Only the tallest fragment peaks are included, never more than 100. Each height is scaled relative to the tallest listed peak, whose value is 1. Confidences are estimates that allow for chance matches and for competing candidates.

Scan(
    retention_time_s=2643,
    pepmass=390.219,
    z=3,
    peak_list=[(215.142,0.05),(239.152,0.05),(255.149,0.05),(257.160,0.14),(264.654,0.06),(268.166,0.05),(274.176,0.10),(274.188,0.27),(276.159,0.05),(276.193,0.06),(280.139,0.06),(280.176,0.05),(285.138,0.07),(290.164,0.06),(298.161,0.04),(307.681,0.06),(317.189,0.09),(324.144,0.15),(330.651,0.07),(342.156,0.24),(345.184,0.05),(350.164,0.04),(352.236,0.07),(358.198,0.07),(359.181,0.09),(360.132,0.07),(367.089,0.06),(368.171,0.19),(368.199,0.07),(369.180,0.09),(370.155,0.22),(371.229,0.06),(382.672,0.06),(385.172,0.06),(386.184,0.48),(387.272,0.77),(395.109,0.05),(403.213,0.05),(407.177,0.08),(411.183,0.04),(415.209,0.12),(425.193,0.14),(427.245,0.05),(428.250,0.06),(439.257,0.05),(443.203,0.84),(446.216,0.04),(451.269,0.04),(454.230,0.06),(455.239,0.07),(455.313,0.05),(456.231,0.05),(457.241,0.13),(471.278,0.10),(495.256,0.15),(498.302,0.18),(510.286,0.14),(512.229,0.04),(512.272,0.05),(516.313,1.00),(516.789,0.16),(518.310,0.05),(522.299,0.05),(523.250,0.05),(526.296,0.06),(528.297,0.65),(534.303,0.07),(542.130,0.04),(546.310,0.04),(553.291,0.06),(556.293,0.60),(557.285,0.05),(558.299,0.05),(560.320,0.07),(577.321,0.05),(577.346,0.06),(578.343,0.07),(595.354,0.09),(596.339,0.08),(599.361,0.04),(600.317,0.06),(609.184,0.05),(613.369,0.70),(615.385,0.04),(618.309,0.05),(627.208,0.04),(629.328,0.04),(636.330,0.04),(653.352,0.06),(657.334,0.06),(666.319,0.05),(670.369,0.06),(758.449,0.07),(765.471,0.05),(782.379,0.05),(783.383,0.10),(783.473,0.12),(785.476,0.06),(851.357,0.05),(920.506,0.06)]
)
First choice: TFHGLPELVR, probability 99%
PTMs: none | Molecular formula: C54H85N15O14 | Calculated mass: 1167.6400 Da | Bond coverage: 7 of 9 | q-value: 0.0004 | Measured neutral mass: 1167.635 Da
Explained peaks: y2-NH3 (257.16); int(GLP) (268.17); y2 (274.19); int(FHG) (342.16); b3-H2O (368.17); b3 (386.18); y3 (387.27); a4 (415.21); b4-H2O (425.19); int(PELV) (439.26); b4 (443.20); int(FHGL) (455.24); y4-H2O (498.30); y4 (516.31); a5 (528.30); y9++ (534.30); b5 (556.29); y5-H2O (595.35); y5-NH3 (596.34); y5 (613.37); b6 (653.35); y7-H2O (765.47); b7 (782.38); y7 (783.47)

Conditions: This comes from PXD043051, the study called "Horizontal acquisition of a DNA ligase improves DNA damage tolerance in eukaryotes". Sample species: Adineta vaga. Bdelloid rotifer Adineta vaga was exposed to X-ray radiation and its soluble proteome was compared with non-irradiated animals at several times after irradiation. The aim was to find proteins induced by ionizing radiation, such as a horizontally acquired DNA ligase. The sample: material: whole animal soluble protein extract. Protein digestion was performed with trypsin. The experiment used timsTOF Pro as its mass spectrometer.